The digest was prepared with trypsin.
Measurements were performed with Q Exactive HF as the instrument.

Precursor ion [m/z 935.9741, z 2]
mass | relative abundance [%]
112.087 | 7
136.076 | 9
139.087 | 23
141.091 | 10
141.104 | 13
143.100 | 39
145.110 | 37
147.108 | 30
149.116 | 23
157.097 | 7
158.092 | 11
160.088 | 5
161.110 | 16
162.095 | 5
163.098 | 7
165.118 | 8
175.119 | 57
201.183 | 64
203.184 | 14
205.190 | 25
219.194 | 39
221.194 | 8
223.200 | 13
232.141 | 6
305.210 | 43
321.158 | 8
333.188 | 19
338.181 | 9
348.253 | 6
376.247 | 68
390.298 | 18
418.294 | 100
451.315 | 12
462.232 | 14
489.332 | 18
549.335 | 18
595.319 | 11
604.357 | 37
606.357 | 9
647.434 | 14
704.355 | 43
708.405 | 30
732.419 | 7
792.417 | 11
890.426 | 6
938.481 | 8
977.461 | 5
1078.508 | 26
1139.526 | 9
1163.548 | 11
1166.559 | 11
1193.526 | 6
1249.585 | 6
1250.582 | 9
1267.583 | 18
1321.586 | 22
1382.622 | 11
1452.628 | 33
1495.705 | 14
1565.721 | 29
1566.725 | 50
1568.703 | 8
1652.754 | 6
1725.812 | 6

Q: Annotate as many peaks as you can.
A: {"immonium R-NH3": 112.087, "immonium Y": 136.076, "y1-NH3": 158.092, "y1": 175.119, "tag ion": 305.210, "y2-NH3": 321.158, "y2": 338.181, "a1": 348.253, "b1": 376.247, "b2": 489.332, "y5": 595.319, "b3": 604.357, "y6": 708.405, "b4": 732.419, "y10": 1139.526, "b8": 1163.548, "y11-H2O": 1249.585, "y11-NH3": 1250.582, "y11": 1267.583, "y12": 1382.622, "y13": 1495.705}

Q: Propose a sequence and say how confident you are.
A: (itraq8)-ALDQSDNDISAVYR [high]
Apparently also in the isolation window: (itraq8)-IMGADTSADLEETGR (2+, m/z 935.46): y2 232.141, y3 333.188, y4 462.232, b2 549.335, b3 606.357, y6 704.355, b5 792.417, b9 1166.559, y11 1193.526, y13 1321.586, y14 1452.628